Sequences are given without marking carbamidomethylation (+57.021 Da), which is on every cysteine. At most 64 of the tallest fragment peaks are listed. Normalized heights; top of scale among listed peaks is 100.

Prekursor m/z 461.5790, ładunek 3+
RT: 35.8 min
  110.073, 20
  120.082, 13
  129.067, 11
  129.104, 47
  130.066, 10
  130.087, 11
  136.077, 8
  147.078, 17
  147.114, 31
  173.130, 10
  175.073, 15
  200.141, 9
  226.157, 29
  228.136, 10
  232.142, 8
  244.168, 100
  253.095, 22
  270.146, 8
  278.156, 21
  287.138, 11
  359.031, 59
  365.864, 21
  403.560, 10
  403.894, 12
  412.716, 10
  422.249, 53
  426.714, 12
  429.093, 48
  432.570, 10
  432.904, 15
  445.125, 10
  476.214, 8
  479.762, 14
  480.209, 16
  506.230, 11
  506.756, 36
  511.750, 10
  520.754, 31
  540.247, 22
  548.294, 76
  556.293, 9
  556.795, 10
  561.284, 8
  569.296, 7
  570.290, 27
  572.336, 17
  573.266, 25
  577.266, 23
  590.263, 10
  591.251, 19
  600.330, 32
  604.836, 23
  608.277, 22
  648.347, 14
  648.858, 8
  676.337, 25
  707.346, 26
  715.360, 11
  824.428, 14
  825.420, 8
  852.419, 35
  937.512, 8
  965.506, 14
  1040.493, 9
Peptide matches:
- SSIHDARSWVPK (0.99)
Modified residues: none
Elemental formula: C61H95N19O18
Calculated mass: 1381.7102 Da
Precursor mass error: +3.6 ppm
Protein: Serine/threonine-protein kinase 40 (STK40, Q8N2I9)
Position in protein: 390-401
Protein's organism: Homo sapiens
Peak annotations: 147.114 = y1, 244.168 = y2, 422.249 = y7++, 479.762 = y8++, 548.294 = y9++, 365.864 = y9+++, 604.836 = y10++, 403.560 = y10+++, 648.347 = y11++, 432.570 = y11+++, 175.073 = b2, 540.247 = b5, 1040.493 = b9, 520.754 = b9++, 570.290 = b10++, 129.104 = y1-H2O, 130.087 = y1-NH3, 226.157 = y2-H2O, 270.146 = b3-H2O, 511.750 = b9-H2O++, 561.284 = b10-H2O++, 147.078 = a2, 110.073 = imm. H, 403.894 = y10+++ M+1, 432.904 = y11+++ M+1

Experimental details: The sample was taken from Homo sapiens. Proteins were subjected to digestion with trypsin. Fragmentation by HCD.